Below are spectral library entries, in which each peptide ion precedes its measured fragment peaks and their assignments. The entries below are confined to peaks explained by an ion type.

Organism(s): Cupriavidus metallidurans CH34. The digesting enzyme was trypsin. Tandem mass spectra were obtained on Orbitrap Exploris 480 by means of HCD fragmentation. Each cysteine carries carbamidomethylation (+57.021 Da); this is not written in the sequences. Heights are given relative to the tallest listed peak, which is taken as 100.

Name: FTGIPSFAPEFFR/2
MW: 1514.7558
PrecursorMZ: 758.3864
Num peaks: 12
175.1191 24 y1
221.1276 12 a2
231.1135 18 b2-H2O
249.1232 15 b2
288.1347 51 b3-H2O
306.1444 16 b3
678.3295 10 y5-NH3
695.3481 18 y5
766.3978 10 y6
913.4634 16 y7
1000.4747 14 y8
1097.5431 100 y9
Confidence: 99%

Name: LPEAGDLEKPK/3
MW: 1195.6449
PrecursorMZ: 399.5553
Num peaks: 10
129.1021 100 y1-H2O
130.0865 22 y1-NH3
147.1128 41 y1
183.1493 19 a2
226.1551 21 y2-H2O
244.1649 54 y2
361.8602 20 y10+++
501.3033 22 y4
614.3910 12 y5
857.4749 16 y8
Confidence: 99%

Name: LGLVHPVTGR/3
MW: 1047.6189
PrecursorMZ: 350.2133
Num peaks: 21
110.0711 82 Imm-H
143.1178 10 a2
158.0923 9 y1-NH3
169.1334 5 int PV-CO
171.1129 14 b2
173.1292 5 int VT-CO
175.1179 17 y1
197.1290 7 int PV
201.1242 5 int VT
209.1406 6 int VH-CO
237.1338 7 int VH
265.1595 8 y5++
316.1671 4 y3-NH3
324.6836 7 y6-H2O++
333.1938 6 y3
333.6871 23 y6++
407.2392 4 int GLVH
432.2594 8 y4
468.2721 8 y9++
529.3079 100 y5
666.3578 17 y6
Confidence: 99%

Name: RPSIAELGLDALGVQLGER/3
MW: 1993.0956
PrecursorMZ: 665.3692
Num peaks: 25
171.1130 10 int LG
175.1185 13 y1
183.1124 22 int SI-H2O
200.1391 100 int VQ-CO
201.1221 12 int SI
228.1340 46 int VQ
229.1162 12 int LD
286.1378 14 int GLD
361.1836 10 y3
375.2217 8 b7-H2O++
399.2237 6 int LGLD
412.7361 8 b8++
474.2657 9 y4
526.7903 9 b10++
602.3247 15 y5
654.3583 22 b6
701.3941 13 y6
758.4156 80 y7
767.4325 16 b7
824.4617 40 b8
871.5016 17 y8
942.5304 11 y9
1052.5778 23 b10
1057.5620 11 y10
1123.6116 23 b11
Confidence: 90%